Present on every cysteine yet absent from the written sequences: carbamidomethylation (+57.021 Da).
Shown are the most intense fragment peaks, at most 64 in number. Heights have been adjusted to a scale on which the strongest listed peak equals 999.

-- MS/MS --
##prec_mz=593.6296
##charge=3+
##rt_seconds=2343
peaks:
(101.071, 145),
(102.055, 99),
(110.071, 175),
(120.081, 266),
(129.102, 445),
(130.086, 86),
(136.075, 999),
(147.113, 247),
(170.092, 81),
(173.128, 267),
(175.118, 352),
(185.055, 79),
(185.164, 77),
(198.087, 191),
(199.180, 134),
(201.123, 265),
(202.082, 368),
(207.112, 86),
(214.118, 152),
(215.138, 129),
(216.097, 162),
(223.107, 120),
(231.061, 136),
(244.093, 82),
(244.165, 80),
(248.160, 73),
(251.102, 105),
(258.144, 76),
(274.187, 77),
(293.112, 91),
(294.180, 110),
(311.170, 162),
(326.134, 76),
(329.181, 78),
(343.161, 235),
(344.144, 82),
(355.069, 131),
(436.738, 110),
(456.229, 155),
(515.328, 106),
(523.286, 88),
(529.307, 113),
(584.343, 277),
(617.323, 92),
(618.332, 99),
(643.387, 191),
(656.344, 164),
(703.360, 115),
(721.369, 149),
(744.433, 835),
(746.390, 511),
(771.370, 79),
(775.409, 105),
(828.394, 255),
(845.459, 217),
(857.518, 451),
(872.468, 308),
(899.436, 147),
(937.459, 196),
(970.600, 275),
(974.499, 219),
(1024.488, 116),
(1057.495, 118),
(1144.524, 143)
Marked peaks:
  175.118 y1
  456.229 y4
  656.344 y6
  771.370 y7
  828.394 y8
  899.436 y9
  1057.495 y11
  1144.524 y12
  201.123 b2
  617.323 b6-18
  173.128 a2
  244.093 int AGD
  258.144 int SIG
  110.071 Imm-H
  136.075 Imm-Y
Best match: LSIGTYSGTAGDSLSGHR 0.85; LSLGTYSGTAGDSLSGHR 0.15
Monoisotopic mass: 1777.8595 Da
Share of listed intensity explained: 28%
Cleavages seen: 9 of 17
Precursor neutral mass: 1777.867 Da

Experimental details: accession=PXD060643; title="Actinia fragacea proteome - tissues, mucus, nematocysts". The material is from Actinia fragacea. Conditions of this sample: material: nematocysts; extract: SDT buffer protein extract, trypsin digest. The protein sample was treated with trypsin for digestion. Measured on Q Exactive HF.